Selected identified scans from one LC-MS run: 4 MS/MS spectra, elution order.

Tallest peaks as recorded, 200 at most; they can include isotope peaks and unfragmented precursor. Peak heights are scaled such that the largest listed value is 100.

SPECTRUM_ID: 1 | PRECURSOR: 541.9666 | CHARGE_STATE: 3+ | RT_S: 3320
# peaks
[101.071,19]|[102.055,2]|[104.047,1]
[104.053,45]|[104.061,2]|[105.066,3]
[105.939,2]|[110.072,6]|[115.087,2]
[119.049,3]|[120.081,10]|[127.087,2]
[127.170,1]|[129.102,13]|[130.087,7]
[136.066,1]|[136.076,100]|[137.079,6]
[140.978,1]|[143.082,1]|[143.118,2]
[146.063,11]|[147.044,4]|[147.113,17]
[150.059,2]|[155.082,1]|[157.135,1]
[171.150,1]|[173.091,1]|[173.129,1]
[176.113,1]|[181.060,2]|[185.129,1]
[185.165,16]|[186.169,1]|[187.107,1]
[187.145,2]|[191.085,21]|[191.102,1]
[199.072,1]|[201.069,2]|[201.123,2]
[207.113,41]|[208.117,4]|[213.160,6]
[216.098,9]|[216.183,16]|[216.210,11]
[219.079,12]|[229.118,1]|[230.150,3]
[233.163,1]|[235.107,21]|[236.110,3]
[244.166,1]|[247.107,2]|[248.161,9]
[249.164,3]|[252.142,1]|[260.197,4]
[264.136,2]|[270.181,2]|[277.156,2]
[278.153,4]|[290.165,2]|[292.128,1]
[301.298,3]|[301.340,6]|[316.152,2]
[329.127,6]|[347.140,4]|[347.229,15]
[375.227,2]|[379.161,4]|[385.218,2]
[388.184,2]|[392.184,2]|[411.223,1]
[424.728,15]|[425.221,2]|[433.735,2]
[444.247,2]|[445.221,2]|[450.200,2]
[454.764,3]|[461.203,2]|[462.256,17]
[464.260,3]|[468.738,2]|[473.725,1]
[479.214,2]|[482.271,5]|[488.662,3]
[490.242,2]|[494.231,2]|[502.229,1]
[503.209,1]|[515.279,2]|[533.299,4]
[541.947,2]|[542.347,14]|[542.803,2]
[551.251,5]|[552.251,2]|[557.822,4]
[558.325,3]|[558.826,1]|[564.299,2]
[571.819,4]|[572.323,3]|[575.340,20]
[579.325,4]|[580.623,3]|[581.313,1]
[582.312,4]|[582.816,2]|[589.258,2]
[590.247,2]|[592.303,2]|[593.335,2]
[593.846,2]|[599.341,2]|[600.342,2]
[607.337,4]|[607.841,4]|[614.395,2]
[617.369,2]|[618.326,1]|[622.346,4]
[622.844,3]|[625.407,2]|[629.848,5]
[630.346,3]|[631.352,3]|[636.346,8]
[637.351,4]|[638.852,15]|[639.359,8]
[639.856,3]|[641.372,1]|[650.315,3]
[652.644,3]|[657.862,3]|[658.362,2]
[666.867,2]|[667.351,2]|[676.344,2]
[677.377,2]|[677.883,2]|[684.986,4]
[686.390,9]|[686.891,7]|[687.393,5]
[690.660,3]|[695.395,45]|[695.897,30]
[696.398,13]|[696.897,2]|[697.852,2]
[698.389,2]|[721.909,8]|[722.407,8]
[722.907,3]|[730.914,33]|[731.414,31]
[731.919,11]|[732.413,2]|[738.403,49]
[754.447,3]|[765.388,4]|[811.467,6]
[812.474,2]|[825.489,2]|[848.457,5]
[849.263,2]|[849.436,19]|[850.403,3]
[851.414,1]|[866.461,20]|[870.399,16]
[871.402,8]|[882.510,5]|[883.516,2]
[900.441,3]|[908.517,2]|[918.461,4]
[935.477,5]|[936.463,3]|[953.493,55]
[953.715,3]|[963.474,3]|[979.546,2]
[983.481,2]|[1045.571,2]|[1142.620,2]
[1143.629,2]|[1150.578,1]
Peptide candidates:
1. YALLRLEEGPPHTK - confident, 99%
Theoretical neutral mass: 1622.8780 Da
Fragment ions:
* 147.113 = y1
* 248.161 = y2
* 385.218 = y3
* 482.271 = y4
* 579.325 = y5
* 290.165 = y5^2
* 636.346 = y6
* 765.388 = y7
* 582.312 = y10^2
* 638.852 = y11^2
* 695.395 = y12^2
* 730.914 = y13^2
* 235.107 = b2
* 1045.571 = b9
* 1142.620 = b10
* 571.819 = b10^2
* 129.102 = y1-H2O
* 130.087 = y1-NH3
* 230.150 = y2-H2O
* 464.260 = y4-H2O
* 629.848 = y11-H2O^2
* 686.390 = y12-H2O^2
* 721.909 = y13-H2O^2
* 722.407 = y13-NH3^2
* 207.113 = a2
* 102.055 = Imm-E
* 110.072 = Imm-H
* 136.076 = Imm-Y
* 137.079 = Imm-Y isotope
* 208.117 = a2 isotope
* 236.110 = b2 isotope
* 249.164 = y2 isotope
* 572.323 = b10^2 isotope
* 582.816 = y10^2 isotope
* 630.346 = y11-H2O^2 isotope
* 637.351 = y6 isotope
* 639.359 = y11^2 isotope
* 639.856 = y11^2 2nd isotope
* 686.891 = y12-H2O^2 isotope
* 687.393 = y12-H2O^2 2nd isotope
* 695.897 = y12^2 isotope
* 696.398 = y12^2 2nd isotope
* 696.897 = y12^2 3rd isotope
* 722.907 = y13-NH3^2 isotope
* 731.414 = y13^2 isotope
* 731.919 = y13^2 2nd isotope
* 1143.629 = b10 isotope
Likely interfering peptide: MSQYLDSLK [z=2] - b2 219.079, y2 260.197, b3 347.140, y3 347.229, y4 462.256, y5 575.340, y6 738.403, y7 866.461, y8 953.493

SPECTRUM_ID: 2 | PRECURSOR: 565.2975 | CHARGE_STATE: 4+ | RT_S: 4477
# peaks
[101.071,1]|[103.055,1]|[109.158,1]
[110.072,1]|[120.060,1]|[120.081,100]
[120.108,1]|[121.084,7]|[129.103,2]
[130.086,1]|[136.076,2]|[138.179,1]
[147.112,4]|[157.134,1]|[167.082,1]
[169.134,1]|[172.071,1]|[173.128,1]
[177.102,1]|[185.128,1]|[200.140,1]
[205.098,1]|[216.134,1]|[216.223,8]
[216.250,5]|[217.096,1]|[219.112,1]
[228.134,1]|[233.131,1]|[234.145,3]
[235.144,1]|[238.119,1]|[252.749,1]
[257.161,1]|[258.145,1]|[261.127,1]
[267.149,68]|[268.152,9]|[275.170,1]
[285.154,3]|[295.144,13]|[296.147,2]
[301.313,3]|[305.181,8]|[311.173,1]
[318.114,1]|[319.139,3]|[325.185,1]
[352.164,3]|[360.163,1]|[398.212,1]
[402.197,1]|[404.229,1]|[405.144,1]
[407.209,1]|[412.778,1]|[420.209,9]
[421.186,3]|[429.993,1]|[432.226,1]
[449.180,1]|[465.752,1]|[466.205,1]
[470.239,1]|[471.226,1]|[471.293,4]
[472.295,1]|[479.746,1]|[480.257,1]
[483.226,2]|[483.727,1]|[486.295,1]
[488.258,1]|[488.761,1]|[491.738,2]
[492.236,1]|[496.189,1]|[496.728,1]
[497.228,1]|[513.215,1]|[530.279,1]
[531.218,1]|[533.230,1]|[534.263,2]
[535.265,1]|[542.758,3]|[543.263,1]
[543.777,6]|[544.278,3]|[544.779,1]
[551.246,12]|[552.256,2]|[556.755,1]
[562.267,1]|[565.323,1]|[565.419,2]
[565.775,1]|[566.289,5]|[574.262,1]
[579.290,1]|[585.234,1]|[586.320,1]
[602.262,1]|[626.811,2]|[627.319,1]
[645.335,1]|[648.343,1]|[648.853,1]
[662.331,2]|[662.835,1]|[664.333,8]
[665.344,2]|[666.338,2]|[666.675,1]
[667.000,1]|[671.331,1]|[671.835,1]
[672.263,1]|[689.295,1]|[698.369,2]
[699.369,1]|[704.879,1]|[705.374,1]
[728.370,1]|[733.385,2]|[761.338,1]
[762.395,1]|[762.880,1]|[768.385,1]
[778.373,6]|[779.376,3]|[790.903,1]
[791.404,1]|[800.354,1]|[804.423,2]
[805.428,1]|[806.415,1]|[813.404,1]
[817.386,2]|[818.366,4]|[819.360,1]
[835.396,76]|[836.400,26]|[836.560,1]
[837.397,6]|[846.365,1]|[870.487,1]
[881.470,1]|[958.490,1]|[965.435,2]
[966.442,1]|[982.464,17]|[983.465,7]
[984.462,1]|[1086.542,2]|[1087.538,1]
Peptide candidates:
1. TVRHGFPYQPSALAFDPVQK - probable, 90%
Theoretical neutral mass: 2257.1644 Da
Fragment ions:
* 147.112 = y1
* 275.170 = y2
* 471.293 = y4
* 586.320 = y5
* 733.385 = y6
* 804.423 = y7
* 698.369 = b6
* 398.212 = b7^2
* 958.490 = b8
* 479.746 = b8^2
* 1086.542 = b9
* 543.777 = b9^2
* 671.331 = b12^2
* 129.103 = y1-H2O
* 130.086 = y1-NH3
* 257.161 = y2-H2O
* 258.145 = y2-NH3
* 285.154 = y5-NH3^2
* 267.149 = b5-H2O^2
* 626.811 = b11-H2O^2
* 662.331 = b12-H2O^2
* 173.128 = a2
* 157.134 = AL-CO internal
* 177.102 = GF-CO internal
* 185.128 = AL internal
* 200.140 = VQ-CO internal
* 205.098 = GF internal
* 219.112 = AF internal
* 228.134 = VQ internal
* 325.185 = PVQ internal
* 101.071 = Imm-Q
* 110.072 = Imm-H
* 120.081 = Imm-F
* 136.076 = Imm-Y
* 121.084 = Imm-F isotope
* 472.295 = y4 isotope
* 544.278 = b9^2 isotope
* 544.779 = b9^2 2nd isotope
* 662.835 = b12-H2O^2 isotope
* 671.835 = b12^2 isotope
* 699.369 = b6 isotope
* 805.428 = y7 isotope
* 1087.538 = b9 isotope
Likely interfering peptide: FFGNLMDASK [z=2] - y2 234.145, b2 295.144, y3 305.181, b3 352.164, y4 420.209, b4 466.205, y5 551.246, b5 579.290, y6 664.333, y7 778.373, y8 835.396, y9 982.464

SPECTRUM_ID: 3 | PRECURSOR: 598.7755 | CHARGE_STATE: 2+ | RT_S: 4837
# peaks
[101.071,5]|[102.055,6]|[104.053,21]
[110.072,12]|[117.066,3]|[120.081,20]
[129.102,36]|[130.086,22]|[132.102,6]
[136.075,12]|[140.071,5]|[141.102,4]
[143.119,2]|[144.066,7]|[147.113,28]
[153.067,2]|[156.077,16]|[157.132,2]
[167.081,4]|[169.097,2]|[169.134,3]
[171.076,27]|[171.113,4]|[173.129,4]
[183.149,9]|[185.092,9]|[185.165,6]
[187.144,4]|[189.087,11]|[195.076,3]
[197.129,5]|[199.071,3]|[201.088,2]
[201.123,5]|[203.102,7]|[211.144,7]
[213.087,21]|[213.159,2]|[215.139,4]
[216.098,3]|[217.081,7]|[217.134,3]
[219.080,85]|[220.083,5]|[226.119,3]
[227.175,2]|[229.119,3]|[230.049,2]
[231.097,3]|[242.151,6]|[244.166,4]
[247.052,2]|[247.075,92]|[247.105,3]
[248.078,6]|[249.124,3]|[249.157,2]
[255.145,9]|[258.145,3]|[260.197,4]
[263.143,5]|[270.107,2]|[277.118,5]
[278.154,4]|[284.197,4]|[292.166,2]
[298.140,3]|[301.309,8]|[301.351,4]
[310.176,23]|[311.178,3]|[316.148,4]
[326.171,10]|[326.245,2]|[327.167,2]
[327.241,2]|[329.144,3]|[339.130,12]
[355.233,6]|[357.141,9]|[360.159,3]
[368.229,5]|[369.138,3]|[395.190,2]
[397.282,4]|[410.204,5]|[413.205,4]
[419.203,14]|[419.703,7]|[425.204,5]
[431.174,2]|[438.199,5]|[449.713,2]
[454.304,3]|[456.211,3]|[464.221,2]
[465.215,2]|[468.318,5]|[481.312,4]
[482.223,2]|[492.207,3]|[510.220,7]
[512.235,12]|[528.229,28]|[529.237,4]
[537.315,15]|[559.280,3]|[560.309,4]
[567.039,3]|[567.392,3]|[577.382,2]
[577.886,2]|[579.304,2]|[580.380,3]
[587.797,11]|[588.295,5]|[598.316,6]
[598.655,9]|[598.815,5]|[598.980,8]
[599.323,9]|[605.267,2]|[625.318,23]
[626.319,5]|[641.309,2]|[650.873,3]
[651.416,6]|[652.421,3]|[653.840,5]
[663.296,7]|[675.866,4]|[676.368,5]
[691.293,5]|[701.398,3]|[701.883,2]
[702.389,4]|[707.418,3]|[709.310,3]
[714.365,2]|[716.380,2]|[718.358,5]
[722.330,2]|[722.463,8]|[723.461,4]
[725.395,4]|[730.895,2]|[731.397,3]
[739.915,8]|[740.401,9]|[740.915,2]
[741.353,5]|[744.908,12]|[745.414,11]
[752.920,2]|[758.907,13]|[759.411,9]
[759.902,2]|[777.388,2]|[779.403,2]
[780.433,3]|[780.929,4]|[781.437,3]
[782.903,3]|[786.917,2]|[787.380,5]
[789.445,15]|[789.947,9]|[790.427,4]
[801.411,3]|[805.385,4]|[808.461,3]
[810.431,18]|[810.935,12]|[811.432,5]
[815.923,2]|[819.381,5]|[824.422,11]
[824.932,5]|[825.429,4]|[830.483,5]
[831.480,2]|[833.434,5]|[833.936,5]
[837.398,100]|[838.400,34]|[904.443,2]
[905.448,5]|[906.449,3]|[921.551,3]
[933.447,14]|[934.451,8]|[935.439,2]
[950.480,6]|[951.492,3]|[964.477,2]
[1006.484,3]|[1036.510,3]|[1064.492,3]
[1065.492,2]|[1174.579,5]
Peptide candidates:
1. DMIPDLSDYK - probable, 90%
Theoretical neutral mass: 1195.5431 Da
Fragment ions:
* 147.113 = y1
* 310.176 = y2
* 425.204 = y3
* 512.235 = y4
* 625.318 = y5
* 837.398 = y7
* 419.203 = y7^2
* 950.480 = y8
* 247.075 = b2
* 360.159 = b3
* 129.102 = y1-H2O
* 130.086 = y1-NH3
* 292.166 = y2-H2O
* 722.330 = y6-H2O
* 819.381 = y7-H2O
* 1064.492 = y9-NH3
* 219.080 = a2
* 173.129 = LS-CO internal
* 183.149 = IP-CO internal
* 185.092 = PD-CO internal
* 201.123 = LS internal
* 211.144 = IP internal
* 213.087 = PD internal
* 229.119 = DL internal
* 298.140 = DLS-H2O internal
* 316.148 = DLS internal
* 326.171 = IPD internal
* 413.205 = PDLS internal
* 431.174 = DLSD internal
* 528.229 = PDLSD internal
* 691.293 = PDLSDY internal
* 104.053 = Imm-M
* 136.075 = Imm-Y
* 220.083 = a2 isotope
* 248.078 = b2 isotope
* 311.178 = y2 isotope
* 419.703 = y7^2 isotope
* 529.237 = PDLSD internal isotope
* 626.319 = y5 isotope
* 838.400 = y7 isotope
* 1065.492 = y9-NH3 isotope

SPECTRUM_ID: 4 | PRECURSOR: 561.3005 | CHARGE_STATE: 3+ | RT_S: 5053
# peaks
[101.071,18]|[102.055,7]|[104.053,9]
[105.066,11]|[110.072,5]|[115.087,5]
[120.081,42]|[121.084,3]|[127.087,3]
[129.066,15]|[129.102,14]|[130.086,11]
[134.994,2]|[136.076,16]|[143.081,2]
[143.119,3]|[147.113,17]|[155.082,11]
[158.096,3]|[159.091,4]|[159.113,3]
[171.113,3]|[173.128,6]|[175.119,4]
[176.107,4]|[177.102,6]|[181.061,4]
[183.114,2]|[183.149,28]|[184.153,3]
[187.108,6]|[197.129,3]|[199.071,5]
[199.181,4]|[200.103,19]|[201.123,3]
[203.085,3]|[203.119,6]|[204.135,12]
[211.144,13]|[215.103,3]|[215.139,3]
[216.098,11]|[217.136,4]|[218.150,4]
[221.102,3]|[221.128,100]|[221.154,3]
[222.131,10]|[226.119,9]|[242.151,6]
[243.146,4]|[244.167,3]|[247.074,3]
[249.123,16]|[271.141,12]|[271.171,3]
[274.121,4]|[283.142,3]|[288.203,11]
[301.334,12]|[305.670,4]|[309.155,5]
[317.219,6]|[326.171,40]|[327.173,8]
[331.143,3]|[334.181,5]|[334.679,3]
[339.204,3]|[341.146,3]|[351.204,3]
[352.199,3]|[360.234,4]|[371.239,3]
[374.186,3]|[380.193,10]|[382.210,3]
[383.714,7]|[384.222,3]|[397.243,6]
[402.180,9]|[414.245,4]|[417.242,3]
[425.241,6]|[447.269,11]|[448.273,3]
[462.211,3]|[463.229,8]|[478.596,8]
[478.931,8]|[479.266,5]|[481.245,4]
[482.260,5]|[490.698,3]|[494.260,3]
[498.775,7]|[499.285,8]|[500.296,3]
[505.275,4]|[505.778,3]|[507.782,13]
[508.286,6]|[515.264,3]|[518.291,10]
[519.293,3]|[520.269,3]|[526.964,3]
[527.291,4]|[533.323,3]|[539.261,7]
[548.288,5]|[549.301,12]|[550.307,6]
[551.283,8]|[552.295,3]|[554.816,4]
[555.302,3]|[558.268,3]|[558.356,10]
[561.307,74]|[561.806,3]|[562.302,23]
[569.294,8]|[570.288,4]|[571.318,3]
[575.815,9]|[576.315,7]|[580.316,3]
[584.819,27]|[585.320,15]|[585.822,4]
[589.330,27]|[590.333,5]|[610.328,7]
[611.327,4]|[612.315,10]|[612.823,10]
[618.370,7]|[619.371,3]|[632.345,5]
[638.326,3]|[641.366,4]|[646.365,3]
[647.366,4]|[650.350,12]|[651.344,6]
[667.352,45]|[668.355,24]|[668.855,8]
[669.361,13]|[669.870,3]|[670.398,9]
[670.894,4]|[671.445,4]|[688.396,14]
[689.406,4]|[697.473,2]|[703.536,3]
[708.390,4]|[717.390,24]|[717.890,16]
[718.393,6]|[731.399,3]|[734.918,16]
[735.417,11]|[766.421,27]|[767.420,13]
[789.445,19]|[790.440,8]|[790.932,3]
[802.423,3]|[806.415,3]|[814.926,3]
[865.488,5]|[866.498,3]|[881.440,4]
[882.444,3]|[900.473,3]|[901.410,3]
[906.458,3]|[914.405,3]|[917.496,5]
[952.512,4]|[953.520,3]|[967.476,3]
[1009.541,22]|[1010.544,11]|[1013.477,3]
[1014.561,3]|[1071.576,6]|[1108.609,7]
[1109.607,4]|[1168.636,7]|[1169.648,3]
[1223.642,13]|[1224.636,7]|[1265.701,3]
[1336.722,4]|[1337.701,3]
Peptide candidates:
1. TFPLDVGSVVGYSGRK - confident, 99%
Theoretical neutral mass: 1680.8835 Da
Fragment ions:
* 147.113 = y1
* 360.234 = y3
* 447.269 = y4
* 610.328 = y5
* 305.670 = y5^2
* 667.352 = y6
* 334.181 = y6^2
* 766.421 = y7
* 383.714 = y7^2
* 865.488 = y8
* 952.512 = y9
* 1009.541 = y10
* 505.275 = y10^2
* 1108.609 = y11
* 554.816 = y11^2
* 1223.642 = y12
* 612.315 = y12^2
* 1336.722 = y13
* 717.390 = y14^2
* 478.596 = y14^3
* 790.932 = y15^2
* 249.123 = b2
* 129.102 = y1-H2O
* 130.086 = y1-NH3
* 708.390 = y14-H2O^2
* 221.128 = a2
* 555.302 = p-H2O^3
* 326.171 = PLD internal
* 425.241 = PLDV internal
* 482.260 = PLDVG internal
* 569.294 = PLDVGS internal
* 120.081 = Imm-F
* 136.076 = Imm-Y
* 121.084 = Imm-F isotope
* 222.131 = a2 isotope
* 327.173 = PLD internal isotope
* 334.679 = y6^2 isotope
* 448.273 = y4 isotope
* 478.931 = y14^3 isotope
* 479.266 = y14^3 2nd isotope
* 505.778 = y10^2 isotope
* 611.327 = y5 isotope
* 668.355 = y6 isotope
* 669.361 = y6 2nd isotope
* 717.890 = y14^2 isotope
* 718.393 = y14^2 2nd isotope
* 767.420 = y7 isotope
* 866.498 = y8 isotope
* 953.520 = y9 isotope
* 1010.544 = y10 isotope
* 1109.607 = y11 isotope
* 1224.636 = y12 isotope
Likely interfering peptide: GAAAMIPGPQTVATEIR [z=3] - b2 129.066, y1 175.119, b3 200.103, b4 271.141, y2 288.203, b5 402.180, y3 417.242, b6 515.264, y4 518.291, y5 589.330, y6 688.396, y7 789.445, y9 1014.561, y10 1071.576, y11 1168.636

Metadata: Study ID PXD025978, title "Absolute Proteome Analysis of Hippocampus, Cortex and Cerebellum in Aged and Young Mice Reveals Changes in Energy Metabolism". Taxon: Mus musculus. Sample details: strain: C57BL/10J; extract: SDS lysate, MED FASP LysC and trypsin digest. Protein cleavage by trypsin. Instrument: Q Exactive HF, HCD.